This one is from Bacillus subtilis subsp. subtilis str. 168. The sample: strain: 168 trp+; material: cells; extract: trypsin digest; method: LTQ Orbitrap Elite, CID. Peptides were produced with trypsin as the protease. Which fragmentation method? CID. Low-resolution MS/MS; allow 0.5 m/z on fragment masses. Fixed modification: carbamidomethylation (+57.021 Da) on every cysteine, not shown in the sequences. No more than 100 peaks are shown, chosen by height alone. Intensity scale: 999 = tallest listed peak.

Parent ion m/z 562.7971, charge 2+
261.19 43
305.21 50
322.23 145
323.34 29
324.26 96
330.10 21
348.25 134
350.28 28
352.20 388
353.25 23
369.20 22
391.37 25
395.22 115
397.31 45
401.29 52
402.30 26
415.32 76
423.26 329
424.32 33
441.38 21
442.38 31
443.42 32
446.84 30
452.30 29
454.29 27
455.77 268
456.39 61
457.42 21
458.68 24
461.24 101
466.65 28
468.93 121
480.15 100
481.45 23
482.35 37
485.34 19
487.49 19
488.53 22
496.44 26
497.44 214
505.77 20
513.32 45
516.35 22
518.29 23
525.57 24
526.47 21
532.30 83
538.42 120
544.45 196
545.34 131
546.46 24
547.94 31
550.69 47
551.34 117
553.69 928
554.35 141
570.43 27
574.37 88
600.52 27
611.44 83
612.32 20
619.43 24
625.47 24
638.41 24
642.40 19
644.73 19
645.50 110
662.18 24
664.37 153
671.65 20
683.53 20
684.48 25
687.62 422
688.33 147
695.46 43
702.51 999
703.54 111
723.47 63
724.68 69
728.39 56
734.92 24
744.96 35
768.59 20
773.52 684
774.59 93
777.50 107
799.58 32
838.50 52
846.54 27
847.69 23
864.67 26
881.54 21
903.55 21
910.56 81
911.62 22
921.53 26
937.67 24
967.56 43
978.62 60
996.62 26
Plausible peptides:
  (+26.02)-MGHAGAIISGGK [very likely, 85%]
Error: -1.0 ppm | Intensity explained: 60% | Backbone bonds with an ion: 11 of 11 | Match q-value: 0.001 | From protein: Succinate--CoA ligase [ADP-forming] subunit alpha (sucD, P80865) | Position in protein: 245-256 | Protein's organism: Bacillus subtilis | Order not fixed by the main ion series: none
Peak assignments:
y8 702.51
precursor-H2O++ 553.69
y9 773.52
b3 352.20
b4 423.26
y10++ 455.77
b7 664.37
y4 348.25
b6 551.34
a4 395.22
y8 isotope 703.54
y7 645.50
b8 777.50
y5 461.24
b5 480.15
a3 324.26
y9 isotope 774.59
y6 574.37
y10 910.56
b11 978.62
y3 261.19
y11 967.56
b4 isotope 424.32
a5 452.30
b9-H2O 846.54
b10 921.53
y8-H2O 684.48
b3 isotope 353.25
y10 isotope 911.62
b10-H2O 903.55